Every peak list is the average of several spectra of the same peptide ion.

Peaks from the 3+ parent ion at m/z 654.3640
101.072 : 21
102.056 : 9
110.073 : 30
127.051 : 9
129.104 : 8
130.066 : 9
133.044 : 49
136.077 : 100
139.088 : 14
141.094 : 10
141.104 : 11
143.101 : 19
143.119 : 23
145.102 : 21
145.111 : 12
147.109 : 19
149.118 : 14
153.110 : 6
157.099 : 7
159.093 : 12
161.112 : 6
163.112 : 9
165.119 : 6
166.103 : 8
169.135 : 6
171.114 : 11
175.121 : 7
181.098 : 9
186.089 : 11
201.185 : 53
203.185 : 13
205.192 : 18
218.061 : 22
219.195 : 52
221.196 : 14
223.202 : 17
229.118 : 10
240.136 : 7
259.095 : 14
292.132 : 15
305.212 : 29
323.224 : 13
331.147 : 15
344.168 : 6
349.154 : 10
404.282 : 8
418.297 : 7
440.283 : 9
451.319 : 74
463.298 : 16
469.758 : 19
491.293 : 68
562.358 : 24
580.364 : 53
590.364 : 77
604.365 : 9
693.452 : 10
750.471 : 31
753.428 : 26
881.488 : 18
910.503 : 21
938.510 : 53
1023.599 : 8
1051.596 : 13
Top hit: [+304.2054]-WVYQGLC[+57.0215]GLEK[+304.2054] (0.99)
PTMs: an iTRAQ 8-plex tag on the N-terminus, carbamidomethylation on C7 and an iTRAQ 8-plex tag on K11
Elemental formula: C76[13C]14H141N21[15N]2O23S
Theoretical neutral mass: 1960.0702 Da
Matched intensity: 62%
Backbone bonds with an ion: 10 of 10
Protein match: Anaerobic glycerol-3-phosphate dehydrogenase subunit A (glpA, P0A9C0)
Location: 526-536
Species: Escherichia coli
Assigned peaks:
451.319 → y1 +K[+304.2054]
580.364 → y2 +E
693.452 → y3 +L
750.471 → y4 +G
910.503 → y5 +C[+57.0215]
491.293 → b1 +[+304.2054]-W
590.364 → b2 +V
753.428 → b3 +Y
881.488 → b4 +Q
938.510 → b5 +G
1051.596 → b6 +L
562.358 → y2-H2O
463.298 → a1
1023.599 → a6
143.119 → GL-CO internal
171.114 → GL internal
186.089 → QG internal
218.061 → C[+57.0215]G internal
292.132 → YQ internal
331.147 → GLC[+57.0215] internal
349.154 → YQG internal
101.072 → Q immonium
102.056 → E immonium
133.044 → C(cam) immonium
136.077 → Y immonium
159.093 → W immonium
305.212 → whole tag

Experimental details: The specimen is from Escherichia coli. Fragmentation was done with HCD.